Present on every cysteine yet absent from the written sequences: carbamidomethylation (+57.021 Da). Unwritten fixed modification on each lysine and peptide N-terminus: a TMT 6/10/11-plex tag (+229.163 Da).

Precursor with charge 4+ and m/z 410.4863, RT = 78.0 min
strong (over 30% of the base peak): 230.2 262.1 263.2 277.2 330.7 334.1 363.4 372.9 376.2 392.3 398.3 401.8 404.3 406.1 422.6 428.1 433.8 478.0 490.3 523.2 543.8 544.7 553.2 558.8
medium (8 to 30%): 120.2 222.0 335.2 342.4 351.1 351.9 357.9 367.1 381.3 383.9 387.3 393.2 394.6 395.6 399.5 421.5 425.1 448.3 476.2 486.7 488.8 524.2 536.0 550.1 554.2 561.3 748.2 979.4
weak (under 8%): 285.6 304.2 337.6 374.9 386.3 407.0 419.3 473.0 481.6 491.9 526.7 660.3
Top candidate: WHNQALHFK
Confidence: 99%
Modified residues: only the fixed ones
Calculated monoisotopic mass: 1637.9196 Da
Error: -2.2 ppm
Explained intensity: 56%
Bonds covered: 7 of 8
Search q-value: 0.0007
From protein: SH2 domain-containing protein 3C (Sh2d3c, Q9QZS8)
Residues: 253-261
Species: Mus musculus
Interpreted peaks:
ion	m/z
y1 +K	376.2
y2 +F	523.2
y2(2+)	262.1
y3 +H	660.3
y3(2+)	330.7
y4(2+) +L	387.3
y5(2+) +A	422.6
y6(2+) +Q	486.7
y7(2+) +N	543.8
b2 +WH	553.2
b2(2+)	277.2
b3(2+) +N	334.1
b4(2+) +Q	398.3
b5(2+) +A	433.8
b6 +L	979.4
b6(2+)	490.3
b7(2+) +H	558.8
b7(3+)	372.9
b5-NH3(2+) or b5-H2O(2+)	425.1
prec-H2O(4+)	406.1
immonium F	120.2
y2+i	524.2
b2+i	554.2

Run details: The study covers Homo sapiens and Mus musculus. Sample conditions: material: hippocampus; tmt channels: Ubqln2 knockout and wild type littermates mixed; method: TMT10-plex SPS-MS3, Orbitrap Fusion; fraction: 7. Protease for the digest: trypsin. Acquired with CID fragmentation. Fragments were measured at unit resolution, so match them within 0.5 m/z.